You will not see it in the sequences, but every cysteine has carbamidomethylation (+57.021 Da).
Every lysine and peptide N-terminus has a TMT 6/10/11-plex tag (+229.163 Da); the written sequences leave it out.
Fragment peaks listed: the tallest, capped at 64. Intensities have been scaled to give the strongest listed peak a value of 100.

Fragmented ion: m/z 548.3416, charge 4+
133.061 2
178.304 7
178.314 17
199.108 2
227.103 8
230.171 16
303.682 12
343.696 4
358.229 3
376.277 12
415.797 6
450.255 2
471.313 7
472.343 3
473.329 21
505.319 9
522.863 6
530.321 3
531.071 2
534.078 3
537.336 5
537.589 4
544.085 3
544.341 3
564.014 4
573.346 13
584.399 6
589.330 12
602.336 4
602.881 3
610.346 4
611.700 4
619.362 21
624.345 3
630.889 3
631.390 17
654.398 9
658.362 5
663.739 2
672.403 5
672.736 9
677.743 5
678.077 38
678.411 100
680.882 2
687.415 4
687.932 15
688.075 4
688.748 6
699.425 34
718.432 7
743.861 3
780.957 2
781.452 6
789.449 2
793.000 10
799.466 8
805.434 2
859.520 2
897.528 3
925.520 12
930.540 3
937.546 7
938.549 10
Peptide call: YGRPLLGCTIKPK
Conf.: 0.99
Formula: C92[13C]12H175N22[15N]3O23S
Cleavages seen: 10 of 12
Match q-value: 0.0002
Order taken from the database: Y1-G2, P4-L5
Matched peaks: 230.171 [whole tag], 303.682 [b3^2], 343.696 [b4-NH3^2], 376.277 [y1], 415.797 [y3^2], 450.255 [b2], 472.343 [y4^2], 473.329 [y2], 522.863 [y5^2], 544.085 [precursor-NH3^4], 544.341 [precursor-NH3^4 13C], 573.346 [b11^3], 589.330 [b3-NH3], 602.881 [y6^2], 624.345 [b9^2], 631.390 [y7^2], 680.882 [b10^2], 687.932 [y8^2], 793.000 [y10^2], 799.466 [b5-NH3], 859.520 [b11^2]

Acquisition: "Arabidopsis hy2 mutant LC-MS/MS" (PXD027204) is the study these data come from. Taxon: Arabidopsis thaliana. Recorded for this sample: strain: Col-4; material: seedlings; genotype: wild type; medium: half-strength Murashige and Skoog, 1% sucrose, agar; fraction: 5. Digested with trypsin. Spectra were recorded on Orbitrap Fusion Lumos using HCD fragmentation.